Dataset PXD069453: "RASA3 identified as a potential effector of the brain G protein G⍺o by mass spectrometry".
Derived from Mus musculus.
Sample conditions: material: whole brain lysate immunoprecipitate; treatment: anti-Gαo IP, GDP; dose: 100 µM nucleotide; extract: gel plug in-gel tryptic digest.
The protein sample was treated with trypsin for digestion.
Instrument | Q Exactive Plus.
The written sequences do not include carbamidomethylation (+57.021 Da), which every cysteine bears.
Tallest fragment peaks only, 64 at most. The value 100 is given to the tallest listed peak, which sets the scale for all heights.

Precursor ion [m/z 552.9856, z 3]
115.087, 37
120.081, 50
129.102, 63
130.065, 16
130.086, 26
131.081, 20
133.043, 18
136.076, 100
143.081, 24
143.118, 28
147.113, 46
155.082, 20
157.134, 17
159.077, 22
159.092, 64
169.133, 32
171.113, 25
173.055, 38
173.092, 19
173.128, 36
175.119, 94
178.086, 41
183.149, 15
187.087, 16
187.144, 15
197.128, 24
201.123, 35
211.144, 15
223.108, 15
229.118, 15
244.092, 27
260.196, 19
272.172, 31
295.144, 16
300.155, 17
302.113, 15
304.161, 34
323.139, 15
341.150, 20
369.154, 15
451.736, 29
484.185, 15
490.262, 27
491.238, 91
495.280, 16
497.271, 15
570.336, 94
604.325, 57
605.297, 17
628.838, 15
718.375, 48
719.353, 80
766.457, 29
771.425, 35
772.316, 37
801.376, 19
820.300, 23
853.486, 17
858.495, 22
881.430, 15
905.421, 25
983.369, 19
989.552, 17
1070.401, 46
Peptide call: LSQPAPPISPVPVAQR (fairly high)
Precursor error: -0.6 ppm; Intensity explained: 16%; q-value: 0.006; Source protein: Taperin (Tprn, A2AI08); Location: 188-203; Protein's organism: Mus musculus
Peaks accounted for: 175.119 = y1; 570.336 = y5; 766.457 = y7; 853.486 = y8; 201.123 = b2; 497.271 = b5; 173.128 = a2